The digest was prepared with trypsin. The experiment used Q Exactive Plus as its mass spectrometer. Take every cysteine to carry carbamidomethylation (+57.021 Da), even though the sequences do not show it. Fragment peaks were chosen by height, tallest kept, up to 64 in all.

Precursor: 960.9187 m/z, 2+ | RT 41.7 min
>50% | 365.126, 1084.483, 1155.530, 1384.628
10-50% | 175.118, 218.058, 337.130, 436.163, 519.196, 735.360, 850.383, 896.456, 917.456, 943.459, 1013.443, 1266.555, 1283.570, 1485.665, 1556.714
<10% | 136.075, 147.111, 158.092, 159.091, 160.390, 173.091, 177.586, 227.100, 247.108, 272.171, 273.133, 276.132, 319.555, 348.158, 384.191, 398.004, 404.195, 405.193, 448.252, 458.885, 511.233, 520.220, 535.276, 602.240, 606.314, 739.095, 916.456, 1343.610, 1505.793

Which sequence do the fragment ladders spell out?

Precursor m/z 960.9187 at 2+ works out to 1919.823 Da neutral mass.

In the y series, reading runs from the C-terminus and begins at water plus a proton (19.018):
y1 175.118: +156.100 = R
y(n) 448.252: +273.134 = perhaps C(+57.02) + L/I (order unknown)
y(n) 535.276: +87.024 = S
y(n) 606.314: +71.038 = A
y(n) 735.360: +129.046 = E
y(n) 850.383: +115.023 = D
y(n) 1013.443: +163.060 = Y
y(n) 1084.483: +71.040 = A
y(n) 1155.530: +71.047 = A
y(n) 1283.570: +128.040 = Q
y(n) 1384.628: +101.058 = T
y(n) 1485.665: +101.037 = T
y(n) 1556.714: +71.049 = A
How far from the last y ion to MH+? 364.12 = a gap that this step does not resolve

b series (read from the N-terminus; start 1.007, a proton):
b2 218.058: +217.051 = perhaps C(+57.02) + G (order unknown)
b3 365.126: +147.068 = F
b4 436.163: +71.037 = A

From these steps alone: <217.051>FATTQAAYDEAS<273.134>R.

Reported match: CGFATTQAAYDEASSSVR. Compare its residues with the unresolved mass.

C(+57.02)G weighs 217.052, for the gap of 217.051.
SSV weighs 273.132, for the gap of 273.134.
The whole peptide comes to 1919.832 Da, against 1919.823 measured.

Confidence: 90%
Labelled peaks: 365.126 b3 | 1155.530 y11 | 1084.483 y10 | 1384.628 y13 | 1283.570 y12 | 735.360 y7 | 1485.665 y14 | 1013.443 y9 | 218.058 b2 | 175.118 y1 | 850.383 y8 | 1556.714 y15 | 1266.555 y12-NH3 | 436.163 b4 | 337.130 a3 | 519.196 b5-H2O | 136.075 imm(Y) | 606.314 y6 | 535.276 y5 | 448.252 y4 | 158.092 y1-NH3 | 276.132 int. GFA | 173.091 int. AT